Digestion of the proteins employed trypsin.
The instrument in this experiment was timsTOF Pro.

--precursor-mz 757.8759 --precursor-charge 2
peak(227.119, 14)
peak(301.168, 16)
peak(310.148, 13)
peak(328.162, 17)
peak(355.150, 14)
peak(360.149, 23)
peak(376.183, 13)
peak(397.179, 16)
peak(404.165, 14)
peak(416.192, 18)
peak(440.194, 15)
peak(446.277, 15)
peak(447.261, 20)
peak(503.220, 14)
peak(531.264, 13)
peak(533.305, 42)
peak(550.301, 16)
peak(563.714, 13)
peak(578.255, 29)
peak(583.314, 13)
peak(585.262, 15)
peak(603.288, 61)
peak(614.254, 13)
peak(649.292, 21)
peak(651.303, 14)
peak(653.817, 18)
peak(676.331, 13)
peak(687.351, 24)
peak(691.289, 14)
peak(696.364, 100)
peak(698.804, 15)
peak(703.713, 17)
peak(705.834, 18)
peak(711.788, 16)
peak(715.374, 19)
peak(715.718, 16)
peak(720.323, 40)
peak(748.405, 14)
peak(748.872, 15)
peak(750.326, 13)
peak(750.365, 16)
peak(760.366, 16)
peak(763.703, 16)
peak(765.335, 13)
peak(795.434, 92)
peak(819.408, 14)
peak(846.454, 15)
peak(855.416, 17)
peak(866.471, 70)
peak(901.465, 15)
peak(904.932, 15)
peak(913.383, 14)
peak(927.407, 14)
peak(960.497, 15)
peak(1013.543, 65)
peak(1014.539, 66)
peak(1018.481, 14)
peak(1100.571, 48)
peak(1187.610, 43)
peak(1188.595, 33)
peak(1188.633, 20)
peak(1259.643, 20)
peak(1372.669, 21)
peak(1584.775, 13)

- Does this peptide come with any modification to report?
  None to report.

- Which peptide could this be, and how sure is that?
  1) AAGGASSFAVYSLWK (firm)

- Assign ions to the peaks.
  b5-H2O at 310.148; b5 at 328.162; b6-H2O at 397.179; y3 at 446.277; y4 at 533.305; b8 at 649.292; y5 at 696.364; b9 at 720.323; precursor-H2O^2+ at 748.872; y6 at 795.434; b10 at 819.408; y7 at 866.471; y8 at 1013.543; y8 13C at 1014.539; y9 at 1100.571; y10 at 1187.610; y13 at 1372.669

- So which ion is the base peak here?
  The identity of the m/z 696.364 peak is y5: the last 5 residues (YSLWK), charge 1+.